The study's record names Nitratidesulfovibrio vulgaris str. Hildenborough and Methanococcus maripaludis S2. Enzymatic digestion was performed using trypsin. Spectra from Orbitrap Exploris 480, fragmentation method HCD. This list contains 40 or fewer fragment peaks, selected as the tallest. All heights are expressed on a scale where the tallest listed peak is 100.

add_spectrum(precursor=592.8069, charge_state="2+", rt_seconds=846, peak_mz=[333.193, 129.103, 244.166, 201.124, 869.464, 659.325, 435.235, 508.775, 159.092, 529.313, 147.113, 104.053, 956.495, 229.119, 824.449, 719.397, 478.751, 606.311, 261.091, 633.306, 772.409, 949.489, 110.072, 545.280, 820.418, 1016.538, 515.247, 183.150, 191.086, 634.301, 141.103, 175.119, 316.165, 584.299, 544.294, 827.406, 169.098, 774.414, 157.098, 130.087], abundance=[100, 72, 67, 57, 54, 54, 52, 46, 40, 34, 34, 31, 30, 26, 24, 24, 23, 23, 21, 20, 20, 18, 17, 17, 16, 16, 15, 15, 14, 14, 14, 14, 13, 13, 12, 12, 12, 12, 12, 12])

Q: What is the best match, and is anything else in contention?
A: DISPINNGQAR, almost certain, 99%

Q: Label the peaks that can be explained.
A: 175.119 -> y1; 201.124 -> a2; 229.119 -> b2; 435.235 -> y8^2; 478.751 -> y9^2; 545.280 -> y5; 584.299 -> p-NH3^2; 659.325 -> y6; 772.409 -> y7; 869.464 -> y8; 956.495 -> y9